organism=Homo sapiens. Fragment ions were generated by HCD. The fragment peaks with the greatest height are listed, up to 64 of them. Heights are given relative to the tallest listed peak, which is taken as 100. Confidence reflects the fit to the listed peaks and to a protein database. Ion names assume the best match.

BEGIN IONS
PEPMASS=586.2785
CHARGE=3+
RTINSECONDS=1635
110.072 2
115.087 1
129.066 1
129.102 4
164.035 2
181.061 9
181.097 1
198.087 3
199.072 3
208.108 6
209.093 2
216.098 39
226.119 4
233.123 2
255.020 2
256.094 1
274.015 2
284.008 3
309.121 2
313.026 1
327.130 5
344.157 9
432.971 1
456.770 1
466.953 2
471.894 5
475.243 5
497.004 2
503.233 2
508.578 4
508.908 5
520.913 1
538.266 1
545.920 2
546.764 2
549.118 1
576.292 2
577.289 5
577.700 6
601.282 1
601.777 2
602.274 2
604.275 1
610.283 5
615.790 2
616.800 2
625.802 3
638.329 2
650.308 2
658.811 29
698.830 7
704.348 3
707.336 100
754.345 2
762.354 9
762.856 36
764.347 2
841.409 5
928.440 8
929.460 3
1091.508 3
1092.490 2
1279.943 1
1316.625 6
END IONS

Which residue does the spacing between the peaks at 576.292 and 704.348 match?
The step is 128.056; glutamine (Q) has residue mass 128.059 and matches it.

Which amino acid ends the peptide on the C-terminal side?
Tyrosine (Y).

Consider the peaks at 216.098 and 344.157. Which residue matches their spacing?
Observed 128.059, residue mass 128.059, matched to glutamine (Q).

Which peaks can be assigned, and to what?
475.24 -> y3 +HRY | 576.29 -> y4 +T | 704.35 -> y5 +Q | 841.41 -> y6 +H | 928.44 -> y7 +S | 1091.51 -> y8 +Y | 610.28 -> y9++ +Q | 1316.63 -> y10 +P | 658.81 -> y10++ | 707.34 -> y11++ +P | 471.89 -> y11+++ | 216.10 -> b2 +SQ | 344.16 -> b3 +Q | 538.27 -> b5 +PP | 601.28 -> y9-H2O++ | 601.78 -> y9-NH3++ | 698.83 -> y11-NH3++ | 762.35 -> y12-H2O++ | 762.86 -> y12-NH3++ | 198.09 -> b2-H2O | 199.07 -> b2-NH3 | 327.13 -> b3-NH3 | 226.12 -> int. QP | 110.07 -> immonium H

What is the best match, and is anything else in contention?
* SQQPPQYSHQTHRY, 99%